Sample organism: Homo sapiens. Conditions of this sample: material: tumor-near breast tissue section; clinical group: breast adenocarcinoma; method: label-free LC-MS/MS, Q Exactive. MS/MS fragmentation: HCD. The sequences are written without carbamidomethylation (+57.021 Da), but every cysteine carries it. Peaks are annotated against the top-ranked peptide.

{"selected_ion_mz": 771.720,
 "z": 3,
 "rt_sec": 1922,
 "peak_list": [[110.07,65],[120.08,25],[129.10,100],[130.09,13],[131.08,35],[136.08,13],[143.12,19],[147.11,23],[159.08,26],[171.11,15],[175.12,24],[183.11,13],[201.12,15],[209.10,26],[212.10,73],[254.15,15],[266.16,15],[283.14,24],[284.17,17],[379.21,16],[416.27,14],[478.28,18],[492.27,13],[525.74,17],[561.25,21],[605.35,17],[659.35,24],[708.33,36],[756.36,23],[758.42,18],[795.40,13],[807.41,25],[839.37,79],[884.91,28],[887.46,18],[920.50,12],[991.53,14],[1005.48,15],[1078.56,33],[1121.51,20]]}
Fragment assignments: 129.10 (y1-H2O) | 839.37 (b8) | 212.10 (int. PN) | 110.07 (imm(H)) | 708.33 (b7) | 131.08 (int. SA-CO) | 1078.56 (y10) | 159.08 (int. SA) | 209.10 (int. AH) | 807.41 (y7) | 283.14 (int. PNA) | 147.11 (y1) | 561.25 (b11^2+) | 1121.51 (b11) | 143.12 (a2) | 478.28 (b5) | 284.17 (y2) | 525.74 (b10^2+) | 605.35 (y5) | 379.21 (b4) | 201.12 (int. LS) | 171.11 (b2) | 266.16 (y2-H2O) | 991.53 (y9) | 492.27 (y4) | 130.09 (y1-NH3) | 183.11 (int. LS-H2O)
Plausible peptides:
1) AVAHVDDMPNALSALSDLHAHK at M+1, probability 90%
PTMs: none
Intensity explained: 77%
Protein match: Hemoglobin subunit alpha (HBA1, P69905)
Taxon: Homo sapiens
Observed mass: 2312.138 Da (M+1 peak)